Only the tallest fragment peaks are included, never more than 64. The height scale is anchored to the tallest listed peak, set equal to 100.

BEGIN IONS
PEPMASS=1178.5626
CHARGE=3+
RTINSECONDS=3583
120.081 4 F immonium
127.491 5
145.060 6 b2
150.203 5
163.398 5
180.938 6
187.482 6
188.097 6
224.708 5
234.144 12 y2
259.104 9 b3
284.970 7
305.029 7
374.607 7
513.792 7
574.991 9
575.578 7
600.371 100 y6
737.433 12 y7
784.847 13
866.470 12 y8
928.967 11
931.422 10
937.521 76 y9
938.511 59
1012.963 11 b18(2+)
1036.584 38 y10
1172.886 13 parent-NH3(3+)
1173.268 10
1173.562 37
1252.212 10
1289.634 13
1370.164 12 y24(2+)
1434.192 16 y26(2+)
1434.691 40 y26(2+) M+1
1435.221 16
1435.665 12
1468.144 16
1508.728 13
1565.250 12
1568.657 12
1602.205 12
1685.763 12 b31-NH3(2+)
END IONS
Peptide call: SGNFNFGAYHTLEEISQEMDNLVAEHPGLVSK
Certainty: 0.90
Theoretical neutral mass: 3532.6569 Da; Share of listed intensity explained: 53%; From protein: Carboxypeptidase A2 (CPA2, P48052); Location: 115-146; Observed mass: 3532.666 Da; Order taken from the database: S1-G2, F4-F6, G7-A8, Y9-E18, M19-L22, P27-V30, S31-K32

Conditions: Derived from Homo sapiens. Cleavage enzyme: trypsin. The fragmentation method was HCD.